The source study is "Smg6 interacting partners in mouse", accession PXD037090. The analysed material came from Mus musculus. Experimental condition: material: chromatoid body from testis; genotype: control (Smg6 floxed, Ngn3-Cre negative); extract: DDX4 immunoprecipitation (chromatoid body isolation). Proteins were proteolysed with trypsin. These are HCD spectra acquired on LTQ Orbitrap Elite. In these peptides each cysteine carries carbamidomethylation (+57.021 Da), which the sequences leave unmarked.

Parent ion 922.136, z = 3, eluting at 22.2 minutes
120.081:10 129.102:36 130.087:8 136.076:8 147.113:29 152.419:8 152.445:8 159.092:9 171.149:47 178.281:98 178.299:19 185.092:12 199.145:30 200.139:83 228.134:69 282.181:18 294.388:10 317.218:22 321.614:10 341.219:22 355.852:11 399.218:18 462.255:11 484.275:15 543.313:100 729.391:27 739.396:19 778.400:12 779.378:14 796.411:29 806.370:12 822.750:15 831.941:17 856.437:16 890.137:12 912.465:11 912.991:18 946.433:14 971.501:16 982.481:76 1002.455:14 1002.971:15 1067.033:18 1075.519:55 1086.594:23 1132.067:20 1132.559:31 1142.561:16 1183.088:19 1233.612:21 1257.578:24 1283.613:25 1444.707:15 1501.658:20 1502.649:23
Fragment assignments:
mz,ion
147.113,y(1)
1086.594,y(10)
796.411,y(14)^2
831.941,y(15)^2
982.481,y(18)^2
1075.519,y(19)^2
1132.067,y(20)^2
1283.613,y(23)^2
199.145,b(2)
129.102,y(1)-H2O
130.087,y(1)-NH3
282.181,b(3)-H2O
484.275,b(5)-H2O
171.149,a(2)
120.081,Imm-F
159.092,Imm-W
1132.559,y(20)^2 isotope
Putative peptide: VVTTTLWGEDADKFDGSRQPVMAIK 0.90
Modifications: none
Calculated mass: 2763.3902 Da
Matched intensity: 35%
Cleavages seen: 8 of 24
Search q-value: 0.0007
From protein: Replication protein A 70 kDa DNA-binding subunit (Rpa1, Q8VEE4)
Residues: 364-388
Precursor neutral mass: 2763.386 Da
Likely co-fragmented peptide: NLIDEDGNNQWPEGLK (2+, m/z 921.44): b(2) 228.134, y(3) 317.218, b(3) 341.219, y(5) 543.313, y(6) 729.391, y(10) 1142.561, y(11) 1257.578, y(13) 1501.658